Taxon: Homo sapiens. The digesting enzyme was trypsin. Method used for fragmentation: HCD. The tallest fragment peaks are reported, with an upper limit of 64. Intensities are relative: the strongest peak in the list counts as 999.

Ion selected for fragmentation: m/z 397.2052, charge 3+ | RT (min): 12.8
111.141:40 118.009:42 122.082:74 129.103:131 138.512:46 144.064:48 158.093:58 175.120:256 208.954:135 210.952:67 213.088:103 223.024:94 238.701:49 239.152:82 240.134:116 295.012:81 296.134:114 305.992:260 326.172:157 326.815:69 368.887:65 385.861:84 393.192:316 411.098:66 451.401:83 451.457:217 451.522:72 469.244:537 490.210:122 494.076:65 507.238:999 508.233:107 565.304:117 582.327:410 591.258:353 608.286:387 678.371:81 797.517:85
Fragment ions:
y1 +R: 175.120
y3 +SM: 393.192
y4 +N: 507.238
y5 +T: 608.286
b4: 469.244
b5 +I: 582.327
y1-NH3: 158.093
y4-NH3: 490.210
y5-NH3: 591.258
y5-NH3^2: 296.134
b2-H2O: 239.152
b2-NH3: 240.134
b5-NH3: 565.304
PD internal: 213.088
PDI internal: 326.172
Interpretation: KQPDITNSMR
ID confidence: 99%
Close rivals: none found
Molecular formula: C48H84N16O17S | Calculated monoisotopic mass: 1188.5921 Da | Share of listed intensity explained: 67% | Protein match: Cyclin-A2 (CCNA2, P20248) | Species: Homo sapiens | Order not shown by the fragments: K1-D4, S8-M9